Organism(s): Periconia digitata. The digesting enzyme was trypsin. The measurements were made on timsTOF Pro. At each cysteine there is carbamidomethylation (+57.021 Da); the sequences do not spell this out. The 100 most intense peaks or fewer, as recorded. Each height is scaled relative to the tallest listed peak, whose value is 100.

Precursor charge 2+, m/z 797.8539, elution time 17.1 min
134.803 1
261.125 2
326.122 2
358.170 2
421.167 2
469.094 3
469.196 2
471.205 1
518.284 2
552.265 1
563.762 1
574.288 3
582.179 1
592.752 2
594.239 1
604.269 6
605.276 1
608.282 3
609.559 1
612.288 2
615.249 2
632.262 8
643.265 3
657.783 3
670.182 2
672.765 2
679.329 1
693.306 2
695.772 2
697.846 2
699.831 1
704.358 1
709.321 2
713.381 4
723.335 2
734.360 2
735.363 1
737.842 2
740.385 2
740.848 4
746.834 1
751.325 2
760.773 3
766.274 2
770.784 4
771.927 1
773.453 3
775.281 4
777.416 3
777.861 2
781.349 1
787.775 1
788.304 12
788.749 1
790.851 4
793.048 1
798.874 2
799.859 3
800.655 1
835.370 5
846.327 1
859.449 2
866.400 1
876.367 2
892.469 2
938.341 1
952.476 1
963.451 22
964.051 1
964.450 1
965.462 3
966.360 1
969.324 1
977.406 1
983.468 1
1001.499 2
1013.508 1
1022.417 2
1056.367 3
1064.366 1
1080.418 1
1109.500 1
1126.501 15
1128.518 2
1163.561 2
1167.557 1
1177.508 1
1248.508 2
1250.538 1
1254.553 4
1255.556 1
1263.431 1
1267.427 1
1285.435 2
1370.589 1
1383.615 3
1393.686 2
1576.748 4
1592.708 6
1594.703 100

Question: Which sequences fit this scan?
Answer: NPEQYPYEGVQDR
Probability: 0.99
Alternative assignments: n/a

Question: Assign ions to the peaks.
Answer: 574.29 is y5, 866.40 is y7, 963.45 is y8, 1126.50 is y9, 563.76 is y9++, 1254.55 is y10, 1383.62 is y11, 740.85 is y12++, 469.20 is b4, 632.26 is b5, 1177.51 is b10, 1109.50 is y9-NH3, 615.25 is b5-NH3, 604.27 is a5, 1594.70 is p, 421.17 is int(EQY), 605.28 is a5 M+1, 964.45 is y8 M+1, 1255.56 is y10 M+1

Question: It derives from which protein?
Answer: Stress response RCI peptide (PDIGIT_LOCUS5528, A0A9W4UDW1), residues 56 to 68.

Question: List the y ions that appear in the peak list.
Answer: y5, y7, y8, y9, y10, y11 and y12.

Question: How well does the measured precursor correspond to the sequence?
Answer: The error is -8.0 ppm relative to the theoretical m/z of 797.8603.